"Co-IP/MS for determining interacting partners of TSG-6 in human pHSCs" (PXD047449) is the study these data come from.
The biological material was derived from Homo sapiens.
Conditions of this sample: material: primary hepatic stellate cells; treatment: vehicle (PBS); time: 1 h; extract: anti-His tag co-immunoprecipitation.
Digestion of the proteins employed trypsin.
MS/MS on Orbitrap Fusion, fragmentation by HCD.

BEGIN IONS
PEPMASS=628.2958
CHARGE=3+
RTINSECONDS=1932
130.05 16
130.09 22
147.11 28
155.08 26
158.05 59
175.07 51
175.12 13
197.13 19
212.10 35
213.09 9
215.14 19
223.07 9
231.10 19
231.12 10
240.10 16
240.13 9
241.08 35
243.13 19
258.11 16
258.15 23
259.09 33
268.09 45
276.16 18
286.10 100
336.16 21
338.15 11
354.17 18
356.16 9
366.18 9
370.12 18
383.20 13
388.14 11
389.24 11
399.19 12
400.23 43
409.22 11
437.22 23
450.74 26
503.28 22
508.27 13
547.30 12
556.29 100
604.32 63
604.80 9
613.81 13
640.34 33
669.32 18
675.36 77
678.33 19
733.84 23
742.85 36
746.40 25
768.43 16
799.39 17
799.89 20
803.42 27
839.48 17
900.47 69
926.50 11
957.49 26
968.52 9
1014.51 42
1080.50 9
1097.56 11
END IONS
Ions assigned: [(147.11, "y1"), (276.16, "y2"), (389.24, "y3"), (503.28, "y4"), (640.34, "y5"), (768.43, "y6"), (839.48, "y7"), (968.52, "y8"), (1097.56, "y9"), (613.81, "y10^2"), (678.33, "y11^2"), (742.85, "y12^2"), (799.39, "y13^2"), (158.05, "b1"), (286.10, "b2"), (399.19, "b3"), (130.09, "y1-17"), (258.15, "y2-18"), (604.80, "y10-18^2"), (669.32, "y11-18^2"), (733.84, "y12-18^2"), (268.09, "b2-18"), (130.05, "a1"), (258.11, "a2"), (370.12, "EEE-18 internal"), (388.14, "EEE internal"), (799.89, "y13^2 13C")]
Putative peptide: [Formyl]-EQLEEEEEAKHNLEK - very likely
Mods: formylation on the N-terminus
Molecular formula: C78H123N21O33
Backbone bonds with an ion: 14 of 14
Protein: Myosin-9 (MYH9, P35579)
Protein's organism: Homo sapiens
Measured neutral mass: 1881.866 Da